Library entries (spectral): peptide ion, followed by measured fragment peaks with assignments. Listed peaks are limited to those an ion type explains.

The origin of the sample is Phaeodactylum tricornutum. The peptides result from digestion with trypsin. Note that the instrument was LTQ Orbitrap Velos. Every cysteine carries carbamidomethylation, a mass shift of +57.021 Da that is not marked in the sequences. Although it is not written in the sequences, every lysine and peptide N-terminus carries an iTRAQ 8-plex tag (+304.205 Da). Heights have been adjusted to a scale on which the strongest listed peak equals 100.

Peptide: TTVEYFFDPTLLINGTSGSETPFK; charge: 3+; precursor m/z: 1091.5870
136.07 6 immonium Y
171.11 9 internal PT-28
181.10 22 internal PT-18
199.11 9 internal PT
305.21 5 cleaved tag
406.26 4 b1
410.17 8 internal FFD
451.32 17 y1
606.37 7 b3
695.43 54 y3
705.84 5 y11-18^2
735.42 20 b4
796.48 21 y4
898.47 25 b5
1045.55 28 b6
1069.58 13 y7
1138.59 5 y8-18
1156.61 13 y8
1192.61 35 b7
1257.64 6 y9
1307.64 100 b8
1314.67 13 y10
1428.73 20 y11
1487.73 13 b10-18
1505.73 11 b10
1618.82 10 b11
1731.91 6 b12
Estimated confidence: fairly high

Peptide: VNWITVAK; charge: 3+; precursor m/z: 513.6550
159.09 66 immonium W
171.11 3 internal VA
173.13 21 internal TV-28
197.13 5 internal IT-18
201.12 10 internal TV
215.14 3 internal IT
273.14 4 internal NW-28
301.13 3 internal NW
305.21 19 cleaved tag
404.28 36 b1
451.32 61 y1
490.33 4 a2
505.33 2 y2-17
518.32 100 b2
522.35 82 y2
621.42 27 y3
676.41 23 a3
704.40 94 b3
722.47 68 y4
817.48 15 b4
835.54 4 y5
900.52 28 b5-18
918.54 11 b5
Estimated confidence: high

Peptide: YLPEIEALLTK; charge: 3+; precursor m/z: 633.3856
102.06 14 immonium E
157.13 3 internal AL-28
185.13 2 internal AL
187.14 1 internal LT-28
199.11 4 internal PE-28
199.18 4 internal LL-28
201.09 3 internal EA
215.14 4 internal LT
227.10 16 internal PE
227.17 2 internal LL
243.13 10 internal EI
276.68 3 y2^2
305.21 7 cleaved tag
314.17 5 internal IEA
324.22 3 y3-18^2
333.23 1 y3^2
340.19 5 internal LPE
380.76 3 y4-18^2
440.28 3 a1
451.31 44 y1
468.27 28 b1
469.23 19 internal PEIE
534.35 4 y2-18
540.27 6 internal PEIEA
552.36 100 y2
581.36 81 b2
647.44 7 y3-18
653.35 2 internal PEIEAL
665.45 49 y3
678.40 1 b3
760.52 2 y4-18
761.51 1 y4-17
778.53 14 y4
807.45 81 b4
831.55 2 y5-18
849.56 8 y5
892.54 3 a5
920.53 32 b5
960.59 2 y6-18
978.61 6 y6
1049.58 25 b6
1092.62 3 a7
1120.62 53 b7
1205.70 1 a8
1233.70 13 b8
Estimated confidence: high

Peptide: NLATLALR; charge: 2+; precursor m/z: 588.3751
112.09 8 immonium R-17
157.13 7 internal LA-28
158.09 14 y1-17
175.12 100 y1
185.13 11 internal LA
187.14 5 internal TL-28
215.14 6 internal TL
268.17 10 internal LAT-18
271.18 19 y2-17
286.18 14 internal LAT
288.20 11 y2
305.21 12 cleaved tag
342.21 11 y3-17
359.24 9 y3
391.26 4 a1
419.25 58 b1
455.30 4 y4-17
472.33 9 y4
504.34 9 a2
532.34 19 b2
573.37 20 y5
579.86 7 prec-17^2
603.38 19 b3
644.41 29 y6
686.42 17 b4-18
704.42 28 b4
757.49 20 y7
799.50 5 b5-18
800.47 5 b5-17
817.50 11 b5
888.55 8 b6
Estimated confidence: high